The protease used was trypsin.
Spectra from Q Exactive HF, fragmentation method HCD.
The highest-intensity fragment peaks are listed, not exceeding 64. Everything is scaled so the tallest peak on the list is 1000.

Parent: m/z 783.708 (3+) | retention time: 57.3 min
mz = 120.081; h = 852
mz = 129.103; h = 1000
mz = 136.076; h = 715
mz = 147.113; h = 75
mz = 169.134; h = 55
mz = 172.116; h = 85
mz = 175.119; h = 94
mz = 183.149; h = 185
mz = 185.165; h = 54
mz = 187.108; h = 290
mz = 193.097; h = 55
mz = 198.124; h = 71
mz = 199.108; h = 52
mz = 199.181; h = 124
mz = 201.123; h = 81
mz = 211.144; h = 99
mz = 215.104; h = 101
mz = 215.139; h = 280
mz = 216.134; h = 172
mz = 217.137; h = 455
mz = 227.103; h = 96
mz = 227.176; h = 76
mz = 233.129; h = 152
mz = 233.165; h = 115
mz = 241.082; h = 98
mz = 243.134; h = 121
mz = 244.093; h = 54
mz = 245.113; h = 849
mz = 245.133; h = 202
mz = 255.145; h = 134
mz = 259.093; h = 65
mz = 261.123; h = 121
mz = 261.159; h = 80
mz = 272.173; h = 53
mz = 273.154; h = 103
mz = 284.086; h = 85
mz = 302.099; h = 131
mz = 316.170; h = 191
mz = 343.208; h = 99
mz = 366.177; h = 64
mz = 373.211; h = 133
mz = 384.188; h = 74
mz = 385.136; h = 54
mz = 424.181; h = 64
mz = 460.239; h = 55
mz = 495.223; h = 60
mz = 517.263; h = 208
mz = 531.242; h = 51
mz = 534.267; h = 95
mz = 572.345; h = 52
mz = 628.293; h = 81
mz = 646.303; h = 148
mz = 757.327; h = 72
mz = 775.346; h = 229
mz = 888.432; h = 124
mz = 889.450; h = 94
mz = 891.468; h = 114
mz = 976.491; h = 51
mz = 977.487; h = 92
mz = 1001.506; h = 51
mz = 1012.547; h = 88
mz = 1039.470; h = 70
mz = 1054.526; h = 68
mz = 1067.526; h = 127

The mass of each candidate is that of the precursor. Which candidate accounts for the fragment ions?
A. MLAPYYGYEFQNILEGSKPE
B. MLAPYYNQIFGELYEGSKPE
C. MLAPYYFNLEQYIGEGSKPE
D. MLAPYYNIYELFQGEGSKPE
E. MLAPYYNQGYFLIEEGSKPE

Option E: MLAPYYNQGYFLIEEGSKPE. Matched fragment ions of the b and y series: 8 for A, 9 for B, 8 for C, 8 for D and 11 for E.

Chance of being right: 0.99
Annotated peaks:
  245.113 y2
  373.211 y3
  187.108 y3++
  460.239 y4
  517.263 y5
  646.303 y6
  775.346 y7
  888.432 y8
  1001.506 y9
  245.133 b2
  316.170 b3
  227.103 y2-H2O
  628.293 y6-H2O
  217.137 a2
  198.124 int SK-H2O
  199.181 int LI-CO
  215.139 int IE-CO
  216.134 int SK
  227.176 int LI
  233.129 int PY-CO
  233.165 int FL-CO
  241.082 int EE-H2O
  243.134 int IE
  255.145 int GSK-H2O
  259.093 int EE
  261.123 int PY
  261.159 int FL
  273.154 int GSK
  495.223 int APYY
  120.081 imm(F)
  136.076 imm(Y)